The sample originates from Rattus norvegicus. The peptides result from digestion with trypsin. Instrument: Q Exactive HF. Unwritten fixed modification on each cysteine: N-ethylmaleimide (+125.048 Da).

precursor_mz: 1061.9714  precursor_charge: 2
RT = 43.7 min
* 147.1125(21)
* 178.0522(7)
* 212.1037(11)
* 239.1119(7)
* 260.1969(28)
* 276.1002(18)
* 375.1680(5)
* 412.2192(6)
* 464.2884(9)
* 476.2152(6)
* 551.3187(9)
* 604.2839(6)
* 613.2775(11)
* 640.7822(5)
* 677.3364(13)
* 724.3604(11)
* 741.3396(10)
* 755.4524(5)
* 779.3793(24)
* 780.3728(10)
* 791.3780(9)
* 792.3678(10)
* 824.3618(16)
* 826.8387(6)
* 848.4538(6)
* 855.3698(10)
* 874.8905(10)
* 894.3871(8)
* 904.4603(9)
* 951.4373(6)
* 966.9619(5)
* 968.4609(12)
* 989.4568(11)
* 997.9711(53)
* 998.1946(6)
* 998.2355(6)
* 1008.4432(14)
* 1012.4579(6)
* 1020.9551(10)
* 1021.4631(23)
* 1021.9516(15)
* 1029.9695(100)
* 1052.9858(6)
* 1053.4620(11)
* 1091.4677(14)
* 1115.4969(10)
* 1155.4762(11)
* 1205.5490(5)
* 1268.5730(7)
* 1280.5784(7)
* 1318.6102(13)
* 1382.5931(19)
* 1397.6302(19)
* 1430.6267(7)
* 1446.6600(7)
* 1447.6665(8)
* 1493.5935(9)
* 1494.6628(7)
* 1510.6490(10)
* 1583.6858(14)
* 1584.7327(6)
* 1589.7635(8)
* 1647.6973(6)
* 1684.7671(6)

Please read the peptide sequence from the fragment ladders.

Precursor at m/z 1061.9714 and 2+, hence neutral mass 2121.928 Da.

With water plus a proton (19.018) as the starting point, the y ladder from the C-terminus reads:
y1 147.1125: +128.0947 = K
y2 260.1969: +113.0844 = L/I
y4 464.2884: +204.0915 = a gap that may be F + G (this step gives no order)
y5 551.3187: +87.0303 = S
y6 779.3793: +228.0606 = C(+125.05)
y7 894.3871: +115.0078 = D
y8 1008.4432: +114.0561 = N
y9 1155.4762: +147.0330 = M(+15.99)
y10 1268.5730: +113.0968 = L/I
Last y -> MH+ (whole peptide): 854.36 = a gap (residues unknown)

Reading from the N-terminal end, the b series starts at a proton (1.007):
b(n) 276.1002: +275.0929 = a gap that may be M(+15.99) + Q (this step gives no order)
b(n) 375.1680: +99.0678 = V
b(n) 476.2152: +101.0472 = T
b(n) 613.2775: +137.0623 = H
b(n) 741.3396: +128.0621 = Q
b(n) 855.3698: +114.0302 = N
b(n) 968.4609: +113.0911 = L/I
b(n) 1115.4969: +147.0360 = M(+15.99)

So far the sequence reads [gap 275.0929]VTHQNLM(+15.99)NDCS[gap 204.0915]LK, with masses in place of the unread parts. Each L may be isoleucine.

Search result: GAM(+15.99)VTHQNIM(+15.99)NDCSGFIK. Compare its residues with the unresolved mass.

The gap of 275.0929 is GAM(+15.99), calculated 275.094.
The gap of 204.0915 is GF, calculated 204.090.
The whole peptide comes to 2121.928 Da, against 2121.928 measured.

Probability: 0.99
Fragment annotation: 147.11 is y1, 212.10 is b3-CH4SO, 260.20 is y2, 276.10 is b3, 375.17 is b4, 412.22 is b5-CH4SO, 464.29 is y4, 476.22 is b5, 551.32 is y5, 613.28 is b6, 677.34 is b7-CH4SO, 741.34 is b7, 779.38 is y6, 791.38 is b8-CH4SO, 792.37 is y13-CH4SO++, 824.36 is y13++, 855.37 is b8, 874.89 is y14++, 894.39 is y7, 904.46 is b9-CH4SO, 951.44 is b9-NH3, 968.46 is b9, 1008.44 is y8, 1029.97 is p-CH4SO++, 1053.46 is p-NH3++, 1115.50 is b10, 1155.48 is y9, 1268.57 is y10, 1318.61 is y11-CH4SO, 1382.59 is y11, 1446.66 is y12-CH4SO, 1447.67 is y12-CH4SO M+1, 1510.65 is y12, 1647.70 is y13, 1684.77 is y14-CH4SO